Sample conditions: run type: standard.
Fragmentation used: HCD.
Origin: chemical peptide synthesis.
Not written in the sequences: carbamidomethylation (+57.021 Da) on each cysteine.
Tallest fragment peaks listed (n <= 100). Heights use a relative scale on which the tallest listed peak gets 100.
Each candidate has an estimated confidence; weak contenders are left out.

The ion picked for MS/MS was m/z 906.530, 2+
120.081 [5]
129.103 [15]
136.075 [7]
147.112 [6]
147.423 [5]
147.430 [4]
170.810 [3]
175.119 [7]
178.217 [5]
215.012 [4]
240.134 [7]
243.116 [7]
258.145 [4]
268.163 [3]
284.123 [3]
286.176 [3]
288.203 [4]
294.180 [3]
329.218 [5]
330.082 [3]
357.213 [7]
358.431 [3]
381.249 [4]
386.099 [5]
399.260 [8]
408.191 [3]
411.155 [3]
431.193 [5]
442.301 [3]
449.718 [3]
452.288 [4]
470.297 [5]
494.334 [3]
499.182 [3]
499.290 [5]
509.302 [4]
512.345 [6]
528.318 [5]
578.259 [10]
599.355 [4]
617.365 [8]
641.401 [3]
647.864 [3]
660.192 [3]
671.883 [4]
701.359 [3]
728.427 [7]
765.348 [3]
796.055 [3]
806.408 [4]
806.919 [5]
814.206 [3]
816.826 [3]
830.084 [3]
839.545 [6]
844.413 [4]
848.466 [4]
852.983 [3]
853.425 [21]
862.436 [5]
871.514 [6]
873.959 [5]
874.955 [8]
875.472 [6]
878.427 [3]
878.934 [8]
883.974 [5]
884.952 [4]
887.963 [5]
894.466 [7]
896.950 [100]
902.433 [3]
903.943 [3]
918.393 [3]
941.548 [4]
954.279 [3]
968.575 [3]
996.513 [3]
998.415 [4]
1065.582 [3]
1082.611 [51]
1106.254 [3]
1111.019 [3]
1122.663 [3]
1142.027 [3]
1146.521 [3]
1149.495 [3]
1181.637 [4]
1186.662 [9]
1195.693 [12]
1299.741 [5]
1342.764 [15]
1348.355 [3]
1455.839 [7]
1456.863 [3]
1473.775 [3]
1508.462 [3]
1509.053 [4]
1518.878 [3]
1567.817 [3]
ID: ASVVLFLPNPRPNIFK [0.99]
Mods: none
Monoisotopic mass: 1811.0458 Da
Residues whose order the peaks leave open: A1-V3, P8-N9, P10-I14
Identified fragments:
- 120.081: F immonium
- 129.103: y1-H2O+
- 147.112: y1+
- 240.134: b3-H2O+
- 258.145: b3+
- 268.163: internal-SVV-H2O
- 286.176: internal-SVV
- 294.180: y2+
- 329.218: a4+
- 357.213: b4+
- 399.260: internal-SVVL
- 442.301: a5+
- 452.288: b5-H2O+
- 470.297: b5+
- 599.355: b6-H2O+
- 617.365: b6+
- 671.883: y11++
- 728.427: y12++
- 871.514: y7+
- 941.548: b9+
- 1065.582: y9-NH3+
- 1082.611: y9+
- 1195.693: y10+
- 1342.764: y11+
- 1455.839: y12+
- 1518.878: b14+